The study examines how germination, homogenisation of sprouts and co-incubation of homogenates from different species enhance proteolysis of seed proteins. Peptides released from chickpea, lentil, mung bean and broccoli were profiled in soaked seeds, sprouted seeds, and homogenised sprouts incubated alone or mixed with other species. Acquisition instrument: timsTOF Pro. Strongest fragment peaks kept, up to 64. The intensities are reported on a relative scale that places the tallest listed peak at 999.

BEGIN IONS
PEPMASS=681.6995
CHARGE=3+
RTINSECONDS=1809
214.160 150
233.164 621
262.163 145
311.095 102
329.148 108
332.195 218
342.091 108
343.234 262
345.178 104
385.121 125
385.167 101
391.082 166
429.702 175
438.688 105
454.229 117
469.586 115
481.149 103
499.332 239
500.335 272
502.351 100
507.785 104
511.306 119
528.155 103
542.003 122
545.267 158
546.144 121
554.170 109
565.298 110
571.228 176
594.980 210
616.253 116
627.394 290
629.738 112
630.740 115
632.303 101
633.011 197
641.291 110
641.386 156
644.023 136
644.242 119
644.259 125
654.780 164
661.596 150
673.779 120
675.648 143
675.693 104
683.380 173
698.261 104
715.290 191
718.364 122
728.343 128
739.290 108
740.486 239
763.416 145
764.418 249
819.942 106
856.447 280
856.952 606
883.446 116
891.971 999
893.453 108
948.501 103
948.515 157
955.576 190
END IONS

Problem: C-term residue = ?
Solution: Lysine [K].

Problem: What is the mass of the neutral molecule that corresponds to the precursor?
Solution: Result 2042.077 Da; calc: (m/z − 1.00728) × 3.

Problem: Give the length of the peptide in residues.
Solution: Length: 18 residues.

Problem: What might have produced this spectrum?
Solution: FLAGEEDNVISQIQRPVK
Probability correct: 0.99

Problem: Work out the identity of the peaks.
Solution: 343.234 (y3 +PVK) | 499.332 (y4 +R) | 627.394 (y5 +Q) | 740.486 (y6 +I) | 955.576 (y8 +SQ) | 641.386 (y11 2+ +NVI) | 763.416 (y13 2+ +ED) | 856.447 (y15 2+ +GE) | 891.971 (y16 2+ +A) | 594.980 (y16 3+) | 948.515 (y17 2+ +L) | 332.195 (b3 +FLA) | 883.446 (y16-NH3 2+) | 233.164 (a2) | 675.693 (p-H2O 3+) | 329.148 (int(DNV))